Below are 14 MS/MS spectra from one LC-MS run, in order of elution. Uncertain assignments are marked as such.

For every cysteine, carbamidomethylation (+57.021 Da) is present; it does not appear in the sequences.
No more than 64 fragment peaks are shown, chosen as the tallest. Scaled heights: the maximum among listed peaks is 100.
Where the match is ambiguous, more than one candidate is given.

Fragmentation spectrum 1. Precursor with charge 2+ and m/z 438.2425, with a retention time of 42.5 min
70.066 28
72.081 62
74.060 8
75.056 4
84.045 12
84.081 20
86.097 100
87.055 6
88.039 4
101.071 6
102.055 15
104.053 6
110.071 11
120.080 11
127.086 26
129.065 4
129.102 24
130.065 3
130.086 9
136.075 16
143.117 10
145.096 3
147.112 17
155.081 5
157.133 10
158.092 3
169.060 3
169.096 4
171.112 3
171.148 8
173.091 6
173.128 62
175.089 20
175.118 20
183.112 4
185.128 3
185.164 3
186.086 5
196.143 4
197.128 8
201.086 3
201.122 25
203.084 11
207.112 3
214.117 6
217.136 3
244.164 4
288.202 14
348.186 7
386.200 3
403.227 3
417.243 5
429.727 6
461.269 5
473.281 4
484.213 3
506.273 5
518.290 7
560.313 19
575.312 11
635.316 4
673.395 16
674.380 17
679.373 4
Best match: AMLSANIR
Match confidence: 80%
Precursor neutral mass: 874.470 Da
Annotated peaks:
70.066 28 ?
72.081 62 ?
74.060 8 ?
75.056 4 ?
84.045 12 ?
84.081 20 ?
86.097 100 immonium L/I
87.055 6 immonium N
88.039 4 ?
101.071 6 ?
102.055 15 ?
104.053 6 immonium M
110.071 11 ?
120.080 11 ?
127.086 26 ?
129.065 4 ?
129.102 24 ?
130.065 3 ?
130.086 9 ?
136.075 16 ?
143.117 10 ?
145.096 3 ?
147.112 17 ?
155.081 5 ?
157.133 10 ?
158.092 3 y1-NH3+
169.060 3 ?
169.096 4 ?
171.112 3 ?
171.148 8 ?
173.091 6 ?
173.128 62 ?
175.089 20 a2+
175.118 20 y1+
183.112 4 ?
185.128 3 ?
185.164 3 ?
186.086 5 ?
196.143 4 ?
197.128 8 ?
201.086 3 ?
201.122 25 ?
203.084 11 b2+
207.112 3 ?
214.117 6 ?
217.136 3 ?
244.164 4 ?
288.202 14 y2+
348.186 7 ?
386.200 3 internal LSAN
403.227 3 ?
417.243 5 ?
429.727 6 prec-NH3++
461.269 5 ?
473.281 4 y4+
484.213 3 ?
506.273 5 ?
518.290 7 ?
560.313 19 y5+
575.312 11 ?
635.316 4 ?
673.395 16 y6+
674.380 17 ?
679.373 4 ?

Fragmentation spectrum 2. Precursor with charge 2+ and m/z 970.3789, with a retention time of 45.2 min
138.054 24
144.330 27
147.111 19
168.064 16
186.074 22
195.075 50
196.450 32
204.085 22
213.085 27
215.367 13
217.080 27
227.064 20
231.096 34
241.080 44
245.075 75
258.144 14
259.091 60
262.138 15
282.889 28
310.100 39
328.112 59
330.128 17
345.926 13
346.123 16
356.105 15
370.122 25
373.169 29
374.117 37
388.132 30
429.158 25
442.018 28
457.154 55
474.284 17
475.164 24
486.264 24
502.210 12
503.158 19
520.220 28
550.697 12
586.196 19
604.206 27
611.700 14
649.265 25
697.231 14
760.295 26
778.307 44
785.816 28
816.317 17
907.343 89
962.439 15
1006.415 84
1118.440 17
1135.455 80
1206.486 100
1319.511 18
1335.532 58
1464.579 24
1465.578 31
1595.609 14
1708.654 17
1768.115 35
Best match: no confident match
Precursor neutral mass: 1938.743 Da

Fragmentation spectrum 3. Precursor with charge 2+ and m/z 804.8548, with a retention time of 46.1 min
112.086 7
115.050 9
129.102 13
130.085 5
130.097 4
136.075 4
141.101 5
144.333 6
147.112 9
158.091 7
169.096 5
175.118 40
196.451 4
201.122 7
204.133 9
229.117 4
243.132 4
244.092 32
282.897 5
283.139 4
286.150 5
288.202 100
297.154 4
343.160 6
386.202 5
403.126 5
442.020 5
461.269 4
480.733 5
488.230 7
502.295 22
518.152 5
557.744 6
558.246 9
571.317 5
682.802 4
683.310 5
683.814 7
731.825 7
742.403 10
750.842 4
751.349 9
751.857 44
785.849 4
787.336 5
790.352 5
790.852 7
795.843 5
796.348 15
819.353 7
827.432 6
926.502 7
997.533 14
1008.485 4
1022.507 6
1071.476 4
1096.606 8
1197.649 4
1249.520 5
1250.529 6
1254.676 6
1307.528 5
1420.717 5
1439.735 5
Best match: none found
Precursor neutral mass: 1607.695 Da

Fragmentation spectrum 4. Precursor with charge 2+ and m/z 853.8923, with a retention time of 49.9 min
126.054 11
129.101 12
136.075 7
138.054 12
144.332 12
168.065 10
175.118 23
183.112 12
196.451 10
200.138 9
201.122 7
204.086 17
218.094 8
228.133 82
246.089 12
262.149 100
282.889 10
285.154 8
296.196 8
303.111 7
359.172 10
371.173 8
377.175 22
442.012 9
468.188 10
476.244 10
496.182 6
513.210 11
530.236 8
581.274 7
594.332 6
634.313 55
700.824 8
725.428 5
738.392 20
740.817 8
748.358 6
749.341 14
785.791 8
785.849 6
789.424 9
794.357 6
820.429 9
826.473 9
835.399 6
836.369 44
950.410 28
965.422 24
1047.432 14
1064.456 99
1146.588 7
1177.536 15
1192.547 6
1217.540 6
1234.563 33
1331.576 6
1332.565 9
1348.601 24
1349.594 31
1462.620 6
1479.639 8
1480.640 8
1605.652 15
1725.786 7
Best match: unknown
Precursor neutral mass: 1705.770 Da

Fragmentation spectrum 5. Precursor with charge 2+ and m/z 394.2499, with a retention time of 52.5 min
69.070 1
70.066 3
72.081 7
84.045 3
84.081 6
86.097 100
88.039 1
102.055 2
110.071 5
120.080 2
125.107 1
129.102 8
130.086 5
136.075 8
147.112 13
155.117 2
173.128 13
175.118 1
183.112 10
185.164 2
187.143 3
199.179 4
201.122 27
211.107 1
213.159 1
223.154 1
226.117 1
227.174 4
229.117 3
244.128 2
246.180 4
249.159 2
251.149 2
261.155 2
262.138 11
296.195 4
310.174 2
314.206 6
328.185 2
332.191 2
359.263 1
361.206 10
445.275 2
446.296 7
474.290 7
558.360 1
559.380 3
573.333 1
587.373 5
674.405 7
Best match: LSIIVDK
Match confidence: 95%
Modifications: none; Precursor mass error: +0.2 ppm; Bonds covered: 6 of 6; Precursor neutral mass: 786.485 Da; Residues the ladder does not order: none
Annotated peaks:
69.070 1 ?
70.066 3 ?
72.081 7 immonium V
84.045 3 ?
84.081 6 immonium K-NH3
86.097 100 immonium L/I
88.039 1 immonium D
102.055 2 ?
110.071 5 ?
120.080 2 ?
125.107 1 ?
129.102 8 y1-H2O+
130.086 5 y1-NH3+
136.075 8 ?
147.112 13 y1+
155.117 2 ?
173.128 13 a2+
175.118 1 ?
183.112 10 b2-H2O+
185.164 2 internal IV-CO
187.143 3 ?
199.179 4 internal II-CO
201.122 27 b2+
211.107 1 ?
213.159 1 internal IV
223.154 1 ?
226.117 1 ?
227.174 4 internal II
229.117 3 ?
244.128 2 y2-H2O+
246.180 4 ?
249.159 2 ?
251.149 2 ?
261.155 2 ?
262.138 11 y2+
296.195 4 b3-H2O+
310.174 2 ?
314.206 6 b3+
328.185 2 internal IVD
332.191 2 ?
359.263 1 ?
361.206 10 y3+
445.275 2 ?
446.296 7 ?
474.290 7 y4+
558.360 1 ?
559.380 3 ?
573.333 1 ?
587.373 5 y5+
674.405 7 y6+

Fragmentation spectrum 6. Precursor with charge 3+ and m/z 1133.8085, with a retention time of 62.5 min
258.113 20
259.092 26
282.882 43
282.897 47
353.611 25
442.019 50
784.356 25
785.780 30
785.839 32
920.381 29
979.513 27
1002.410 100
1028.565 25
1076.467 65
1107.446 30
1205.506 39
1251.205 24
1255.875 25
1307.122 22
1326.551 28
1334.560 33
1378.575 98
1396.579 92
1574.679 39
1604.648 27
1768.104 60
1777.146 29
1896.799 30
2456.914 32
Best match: EPEEPREEEEAAPEGGEEAEEGVEEEEEQK
Match confidence: 60%
Precursor neutral mass: 3398.404 Da
Annotated peaks:
258.113 20 ?
259.092 26 internal EE
282.882 43 ?
282.897 47 ?
353.611 25 ?
442.019 50 ?
784.356 25 ?
785.780 30 ?
785.839 32 ?
920.381 29 y7+
979.513 27 ?
1002.410 100 y18++
1028.565 25 ?
1076.467 65 y9+
1107.446 30 b9-H2O+
1205.506 39 y10+
1251.205 24 ?
1255.875 25 ?
1307.122 22 ?
1326.551 28 ?
1334.560 33 y11+
1378.575 98 b12-H2O+
1396.579 92 b12+
1574.679 39 ?
1604.648 27 b14-H2O+
1768.104 60 ?
1777.146 29 ?
1896.799 30 ?
2456.914 32 ?

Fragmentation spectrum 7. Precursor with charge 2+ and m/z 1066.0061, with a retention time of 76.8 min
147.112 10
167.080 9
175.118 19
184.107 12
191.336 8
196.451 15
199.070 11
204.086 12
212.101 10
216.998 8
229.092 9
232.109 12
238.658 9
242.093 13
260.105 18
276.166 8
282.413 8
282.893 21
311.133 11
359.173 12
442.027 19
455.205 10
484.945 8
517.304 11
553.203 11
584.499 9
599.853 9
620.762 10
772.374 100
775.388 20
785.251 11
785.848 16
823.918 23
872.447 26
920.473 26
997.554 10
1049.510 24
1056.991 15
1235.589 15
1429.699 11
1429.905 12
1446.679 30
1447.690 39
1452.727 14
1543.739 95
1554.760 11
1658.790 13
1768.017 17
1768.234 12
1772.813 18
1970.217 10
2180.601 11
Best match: none found
Precursor neutral mass: 2129.998 Da

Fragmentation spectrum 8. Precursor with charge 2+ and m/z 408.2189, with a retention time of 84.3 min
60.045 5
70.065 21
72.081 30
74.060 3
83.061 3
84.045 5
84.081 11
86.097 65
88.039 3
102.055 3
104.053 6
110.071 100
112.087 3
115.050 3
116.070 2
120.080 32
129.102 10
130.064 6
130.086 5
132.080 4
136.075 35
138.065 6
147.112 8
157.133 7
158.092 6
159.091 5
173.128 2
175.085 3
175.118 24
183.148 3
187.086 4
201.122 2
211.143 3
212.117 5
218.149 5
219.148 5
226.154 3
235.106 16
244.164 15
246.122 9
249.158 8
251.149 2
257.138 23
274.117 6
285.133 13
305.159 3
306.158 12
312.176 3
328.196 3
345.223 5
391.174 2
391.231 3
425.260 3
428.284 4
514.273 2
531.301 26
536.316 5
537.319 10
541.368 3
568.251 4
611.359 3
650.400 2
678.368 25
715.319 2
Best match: no peptide assigned
Precursor neutral mass: 814.423 Da

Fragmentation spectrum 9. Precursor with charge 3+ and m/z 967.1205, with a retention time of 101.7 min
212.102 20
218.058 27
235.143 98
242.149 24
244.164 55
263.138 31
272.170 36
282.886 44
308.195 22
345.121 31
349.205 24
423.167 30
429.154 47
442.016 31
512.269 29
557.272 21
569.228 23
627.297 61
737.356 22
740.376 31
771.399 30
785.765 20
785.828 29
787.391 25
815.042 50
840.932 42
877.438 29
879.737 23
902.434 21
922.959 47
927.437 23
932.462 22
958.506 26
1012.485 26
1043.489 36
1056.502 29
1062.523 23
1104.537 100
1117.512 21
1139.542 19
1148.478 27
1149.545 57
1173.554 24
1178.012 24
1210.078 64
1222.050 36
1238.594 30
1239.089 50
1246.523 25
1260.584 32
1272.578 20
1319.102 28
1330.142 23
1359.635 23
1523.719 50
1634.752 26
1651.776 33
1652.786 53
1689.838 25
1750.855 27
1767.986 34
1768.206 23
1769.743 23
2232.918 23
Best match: no confident match
Precursor neutral mass: 2898.340 Da

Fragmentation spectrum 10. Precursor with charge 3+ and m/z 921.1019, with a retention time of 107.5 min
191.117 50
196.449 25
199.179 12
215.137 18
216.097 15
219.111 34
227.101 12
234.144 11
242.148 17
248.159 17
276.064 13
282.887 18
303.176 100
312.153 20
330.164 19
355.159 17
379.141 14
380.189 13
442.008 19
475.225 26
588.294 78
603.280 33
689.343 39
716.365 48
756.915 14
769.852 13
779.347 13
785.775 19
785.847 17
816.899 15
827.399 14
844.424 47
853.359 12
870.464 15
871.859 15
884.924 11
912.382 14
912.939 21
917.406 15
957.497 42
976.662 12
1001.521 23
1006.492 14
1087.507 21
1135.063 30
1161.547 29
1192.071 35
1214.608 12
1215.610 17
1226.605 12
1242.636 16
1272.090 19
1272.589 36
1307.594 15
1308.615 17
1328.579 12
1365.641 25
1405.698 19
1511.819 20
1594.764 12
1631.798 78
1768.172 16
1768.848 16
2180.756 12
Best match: unknown
Precursor neutral mass: 2760.284 Da

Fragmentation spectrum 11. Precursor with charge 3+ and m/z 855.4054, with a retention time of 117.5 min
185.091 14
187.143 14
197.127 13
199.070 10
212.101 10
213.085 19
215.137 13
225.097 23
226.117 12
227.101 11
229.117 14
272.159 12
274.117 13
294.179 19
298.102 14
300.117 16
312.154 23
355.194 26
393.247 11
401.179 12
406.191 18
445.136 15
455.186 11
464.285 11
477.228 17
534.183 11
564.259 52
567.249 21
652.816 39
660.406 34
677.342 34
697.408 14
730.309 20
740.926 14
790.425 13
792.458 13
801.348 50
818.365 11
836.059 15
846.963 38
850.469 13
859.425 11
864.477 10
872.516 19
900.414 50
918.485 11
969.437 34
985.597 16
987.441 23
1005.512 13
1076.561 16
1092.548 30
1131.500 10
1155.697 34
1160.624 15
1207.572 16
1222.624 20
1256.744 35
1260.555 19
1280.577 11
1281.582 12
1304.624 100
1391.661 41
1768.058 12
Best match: no confident match
Precursor neutral mass: 2563.194 Da

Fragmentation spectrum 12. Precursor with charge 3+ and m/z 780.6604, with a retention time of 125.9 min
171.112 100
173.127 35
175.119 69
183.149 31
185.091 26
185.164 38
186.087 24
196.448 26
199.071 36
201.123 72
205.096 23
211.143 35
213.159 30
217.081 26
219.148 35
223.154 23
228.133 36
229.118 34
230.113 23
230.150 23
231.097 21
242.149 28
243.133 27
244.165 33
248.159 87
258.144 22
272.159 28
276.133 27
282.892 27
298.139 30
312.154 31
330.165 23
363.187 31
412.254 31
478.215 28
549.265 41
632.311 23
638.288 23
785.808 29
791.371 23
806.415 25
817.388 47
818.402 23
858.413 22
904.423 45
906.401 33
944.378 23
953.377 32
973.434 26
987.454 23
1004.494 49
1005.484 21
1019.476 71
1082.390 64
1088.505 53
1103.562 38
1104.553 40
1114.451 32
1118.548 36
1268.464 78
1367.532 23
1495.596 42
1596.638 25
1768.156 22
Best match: unknown
Precursor neutral mass: 2338.959 Da

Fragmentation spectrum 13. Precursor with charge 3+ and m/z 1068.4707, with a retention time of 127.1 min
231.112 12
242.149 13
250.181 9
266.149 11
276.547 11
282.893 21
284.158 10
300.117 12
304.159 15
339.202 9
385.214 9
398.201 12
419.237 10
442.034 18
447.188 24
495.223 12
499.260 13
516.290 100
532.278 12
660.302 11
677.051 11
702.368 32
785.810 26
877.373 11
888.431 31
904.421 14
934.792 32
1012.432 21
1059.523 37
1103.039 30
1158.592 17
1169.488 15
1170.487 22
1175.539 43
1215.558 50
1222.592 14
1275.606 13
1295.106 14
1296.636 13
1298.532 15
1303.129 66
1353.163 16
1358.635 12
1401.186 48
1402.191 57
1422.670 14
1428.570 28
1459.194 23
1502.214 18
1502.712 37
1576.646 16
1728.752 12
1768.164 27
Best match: LSTAGVFHTDADPNDNMNQGTEGEWPPFR
Match confidence: 60%
Precursor neutral mass: 3202.390 Da
Annotated peaks:
231.112 12 ?
242.149 13 ?
250.181 9 ?
266.149 11 ?
276.547 11 ?
282.893 21 ?
284.158 10 b3-H2O+
300.117 12 ?
304.159 15 ?
339.202 9 ?
385.214 9 ?
398.201 12 ?
419.237 10 y3+
442.034 18 ?
447.188 24 ?
495.223 12 ?
499.260 13 y4-NH3+
516.290 100 y4+
532.278 12 ?
660.302 11 ?
677.051 11 ?
702.368 32 y5+
785.810 26 ?
877.373 11 ?
888.431 31 y7+
904.421 14 ?
934.792 32 ?
1012.432 21 ?
1059.523 37 ?
1103.039 30 ?
1158.592 17 ?
1169.488 15 ?
1170.487 22 ?
1175.539 43 y10+
1215.558 50 b12+
1222.592 14 ?
1275.606 13 ?
1295.106 14 ?
1296.636 13 ?
1298.532 15 ?
1303.129 66 ?
1353.163 16 ?
1358.635 12 ?
1401.186 48 ?
1402.191 57 ?
1422.670 14 ?
1428.570 28 ?
1459.194 23 ?
1502.214 18 ?
1502.712 37 ?
1576.646 16 ?
1728.752 12 ?
1768.164 27 ?

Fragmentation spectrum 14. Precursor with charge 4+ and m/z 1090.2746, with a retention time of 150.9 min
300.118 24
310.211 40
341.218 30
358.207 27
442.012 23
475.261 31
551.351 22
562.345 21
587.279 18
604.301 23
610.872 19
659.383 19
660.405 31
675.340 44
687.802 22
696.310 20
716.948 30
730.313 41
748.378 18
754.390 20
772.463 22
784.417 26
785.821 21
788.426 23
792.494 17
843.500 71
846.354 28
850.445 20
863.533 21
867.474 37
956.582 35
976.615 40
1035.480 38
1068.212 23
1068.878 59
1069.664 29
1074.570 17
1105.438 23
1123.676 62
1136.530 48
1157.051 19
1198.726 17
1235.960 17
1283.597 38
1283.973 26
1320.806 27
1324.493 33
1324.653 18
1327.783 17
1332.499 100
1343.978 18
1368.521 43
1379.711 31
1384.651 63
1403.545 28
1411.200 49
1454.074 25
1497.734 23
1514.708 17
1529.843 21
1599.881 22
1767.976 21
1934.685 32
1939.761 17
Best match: no reliable match
Precursor neutral mass: 4357.069 Da

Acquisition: Species of origin: Sparus aurata. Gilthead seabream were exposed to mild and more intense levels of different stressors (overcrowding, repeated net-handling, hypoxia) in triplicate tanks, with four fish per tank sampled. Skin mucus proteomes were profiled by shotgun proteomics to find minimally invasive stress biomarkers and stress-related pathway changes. Cleavage enzyme: trypsin. Source instrument: Q Exactive.